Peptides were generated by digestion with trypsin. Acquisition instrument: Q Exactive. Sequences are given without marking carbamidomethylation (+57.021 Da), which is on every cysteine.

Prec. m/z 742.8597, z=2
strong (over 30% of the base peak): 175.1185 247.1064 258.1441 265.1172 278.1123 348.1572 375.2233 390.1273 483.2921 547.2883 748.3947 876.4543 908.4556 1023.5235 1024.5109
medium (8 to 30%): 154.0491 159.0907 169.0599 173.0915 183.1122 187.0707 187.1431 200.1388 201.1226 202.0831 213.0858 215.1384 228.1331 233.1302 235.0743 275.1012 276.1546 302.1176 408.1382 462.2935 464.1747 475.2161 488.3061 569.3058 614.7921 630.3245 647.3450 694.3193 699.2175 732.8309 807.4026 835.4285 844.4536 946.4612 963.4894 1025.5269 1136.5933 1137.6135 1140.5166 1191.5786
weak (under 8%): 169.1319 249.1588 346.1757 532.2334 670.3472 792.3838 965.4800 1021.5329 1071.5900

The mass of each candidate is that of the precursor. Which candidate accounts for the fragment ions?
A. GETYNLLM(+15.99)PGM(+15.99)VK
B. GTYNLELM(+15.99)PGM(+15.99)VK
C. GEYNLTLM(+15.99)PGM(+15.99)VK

C, that is, GEYNLTLM(+15.99)PGM(+15.99)VK.

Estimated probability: 0.98
Interpreted peaks: y5 = 547.2883, y5-CH4SO = 483.2921, y8 = 908.4556, y8-CH4SO = 844.4536, y7 = 807.4026, y6 = 694.3193, b2 = 187.0707, y6-CH4SO = 630.3245, b4 = 464.1747, b2-H2O = 169.0599, y9 = 1021.5329